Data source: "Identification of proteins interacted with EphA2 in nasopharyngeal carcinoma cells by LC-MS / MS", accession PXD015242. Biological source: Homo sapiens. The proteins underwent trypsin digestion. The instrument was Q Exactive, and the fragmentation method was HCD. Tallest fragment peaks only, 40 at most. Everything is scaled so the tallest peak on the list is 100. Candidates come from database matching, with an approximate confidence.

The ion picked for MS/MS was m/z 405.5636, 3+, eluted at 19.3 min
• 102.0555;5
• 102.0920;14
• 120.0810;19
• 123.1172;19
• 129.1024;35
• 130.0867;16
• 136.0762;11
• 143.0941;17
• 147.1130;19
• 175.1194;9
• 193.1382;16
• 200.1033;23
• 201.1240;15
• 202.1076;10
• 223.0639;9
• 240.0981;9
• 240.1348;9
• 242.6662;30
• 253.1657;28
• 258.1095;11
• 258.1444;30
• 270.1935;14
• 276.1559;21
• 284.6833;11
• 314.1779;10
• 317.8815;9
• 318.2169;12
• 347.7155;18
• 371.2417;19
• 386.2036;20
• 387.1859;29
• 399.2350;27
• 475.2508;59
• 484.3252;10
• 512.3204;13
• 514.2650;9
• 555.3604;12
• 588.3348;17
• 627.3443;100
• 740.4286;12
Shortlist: {"LRELDLAQEK": "99%"}
Modified residues: none; Molecular formula: C52H91N15O18; Mass error: +1.9 ppm; Explained intensity: 69%; Species: Homo sapiens
What each peak is: 627.3443 b5, 475.2508 y4, 129.1024 y1-H2O, 258.1444 y2-H2O, 387.1859 y3-NH3, 253.1657 b2-NH3, 399.2350 b3, 200.1033 internal-AQ, 276.1559 y2, 386.2036 y3-H2O, 147.1130 y1, 371.2417 a3, 588.3348 y5, 130.0867 y1-NH3, 270.1935 b2, 512.3204 b4, 740.4286 b6, 258.1095 internal-QE, 314.1779 b5++, 484.3252 a4, 514.2650 internal-RELD, 240.0981 internal-QE-H2O, 102.0555 imm E